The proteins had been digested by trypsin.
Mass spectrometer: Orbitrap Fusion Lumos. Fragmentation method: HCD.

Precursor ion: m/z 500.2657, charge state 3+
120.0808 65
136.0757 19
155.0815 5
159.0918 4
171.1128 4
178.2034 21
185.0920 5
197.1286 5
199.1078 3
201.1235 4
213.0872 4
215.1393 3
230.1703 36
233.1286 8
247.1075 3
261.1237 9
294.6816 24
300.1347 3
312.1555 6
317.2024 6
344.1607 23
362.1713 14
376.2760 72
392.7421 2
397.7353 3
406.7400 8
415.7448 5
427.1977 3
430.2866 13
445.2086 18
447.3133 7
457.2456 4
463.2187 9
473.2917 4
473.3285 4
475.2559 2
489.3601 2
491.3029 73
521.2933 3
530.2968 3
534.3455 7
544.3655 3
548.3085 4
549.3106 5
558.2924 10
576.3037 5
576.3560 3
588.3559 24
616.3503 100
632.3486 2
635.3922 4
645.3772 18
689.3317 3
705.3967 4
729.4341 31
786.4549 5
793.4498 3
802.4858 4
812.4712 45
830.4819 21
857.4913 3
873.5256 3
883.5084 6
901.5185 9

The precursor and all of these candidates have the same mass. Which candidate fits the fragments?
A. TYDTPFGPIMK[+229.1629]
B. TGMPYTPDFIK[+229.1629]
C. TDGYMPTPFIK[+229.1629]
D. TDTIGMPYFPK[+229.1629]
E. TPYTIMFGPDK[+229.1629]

E; TPYTIMFGPDK[+229.1629]. The matched b and y ions number 1 for A, 2 for B, 2 for C, 2 for D and 9 for E.

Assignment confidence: secure
Peak labels: 491.3029 (y2), 376.2760 (y1), 120.0808 (imm F), 230.1703 (whole tag), 588.3559 (y3), 294.6816 (y3^2), 344.1607 (b3-H2O), 136.0757 (imm Y), 445.2086 (b4-H2O), 645.3772 (y4), 362.1713 (b3), 558.2924 (b5-H2O), 261.1237 (int. PY), 463.2187 (b4), 233.1286 (int. PY-CO), 185.0920 (int. PD-CO), 197.1286 (int. TI-H2O), 155.0815 (int. GP), 576.3037 (b5), 213.0872 (int. PD), 473.2917 (y2-H2O), 171.1128 (a2), 548.3085 (a5), 199.1078 (b2), 689.3317 (b6-H2O), 215.1393 (int. TI), 475.2559 (int. PYTI)